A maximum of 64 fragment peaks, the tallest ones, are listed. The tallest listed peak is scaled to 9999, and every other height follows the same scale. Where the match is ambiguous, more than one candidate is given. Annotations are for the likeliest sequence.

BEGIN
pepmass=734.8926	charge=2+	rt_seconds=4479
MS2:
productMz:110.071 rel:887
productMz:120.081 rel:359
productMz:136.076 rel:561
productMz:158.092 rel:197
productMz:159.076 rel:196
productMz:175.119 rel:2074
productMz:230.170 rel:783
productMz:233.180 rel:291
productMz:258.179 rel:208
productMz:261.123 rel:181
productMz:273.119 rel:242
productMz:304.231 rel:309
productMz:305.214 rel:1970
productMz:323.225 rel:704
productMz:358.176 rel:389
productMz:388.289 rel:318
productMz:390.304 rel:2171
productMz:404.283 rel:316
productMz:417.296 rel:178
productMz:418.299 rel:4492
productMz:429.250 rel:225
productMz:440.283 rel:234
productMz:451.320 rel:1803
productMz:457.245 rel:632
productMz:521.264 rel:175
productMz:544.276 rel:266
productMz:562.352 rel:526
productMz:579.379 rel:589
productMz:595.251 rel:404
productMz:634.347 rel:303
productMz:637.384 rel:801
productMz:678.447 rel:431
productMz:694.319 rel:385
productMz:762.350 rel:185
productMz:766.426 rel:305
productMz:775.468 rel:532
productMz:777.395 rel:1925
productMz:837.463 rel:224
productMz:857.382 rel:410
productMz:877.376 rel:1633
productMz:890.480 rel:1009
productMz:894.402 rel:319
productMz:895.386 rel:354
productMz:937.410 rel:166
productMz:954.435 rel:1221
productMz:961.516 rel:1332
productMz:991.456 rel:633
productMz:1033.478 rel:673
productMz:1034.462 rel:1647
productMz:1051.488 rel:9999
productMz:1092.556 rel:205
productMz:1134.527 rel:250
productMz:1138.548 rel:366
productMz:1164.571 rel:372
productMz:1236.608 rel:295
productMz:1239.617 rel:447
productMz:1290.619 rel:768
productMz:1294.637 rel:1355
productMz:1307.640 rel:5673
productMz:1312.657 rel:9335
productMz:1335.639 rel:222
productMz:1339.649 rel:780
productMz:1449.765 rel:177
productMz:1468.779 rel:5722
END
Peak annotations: y1 +R = 175.119; y5 = 595.251; y6 +V = 694.319; y7 +Y = 857.382; y8 +P = 954.435; y9 +P = 1051.488; b1 +(+304.21)-L = 418.299; b4 +PPY = 775.468; y1-NH3 = 158.092; y2-NH3 = 273.119; y8-NH3 = 937.410; y9-H2O = 1033.478; y9-NH3 = 1034.462; a1 = 390.304; prec = 1468.779; PPY internal = 358.176; PPYV internal = 457.245; PPYVS internal = 544.276; immonium Y = 136.076; whole tag = 305.214
Rank 1: (+304.21)-LPPYVSSMDR (99%)
Modified residues: a TMTpro tag on the N-terminus
Calculated mass: 1467.7716 Da
Mass error: -0.7 ppm
Intensity explained: 47%
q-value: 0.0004
Protein match: WD repeat-containing protein 91 (Wdr91, B2RYI0)
Organism: Rattus norvegicus
Measured neutral mass: 1467.771 Da
Order taken from the database: S6-D9

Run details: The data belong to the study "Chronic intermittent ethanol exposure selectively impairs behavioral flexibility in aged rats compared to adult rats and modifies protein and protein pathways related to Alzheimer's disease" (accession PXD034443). Source organism: Rattus norvegicus. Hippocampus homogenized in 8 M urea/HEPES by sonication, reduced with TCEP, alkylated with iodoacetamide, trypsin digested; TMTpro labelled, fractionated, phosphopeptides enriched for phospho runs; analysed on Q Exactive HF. Experimental condition: material: hippocampus; time: young adult (8 weeks old at start); tmt mix: ethanol gavage and water gavage rats; fraction: 7. Proteolysis: trypsin. The instrument was Q Exactive HF.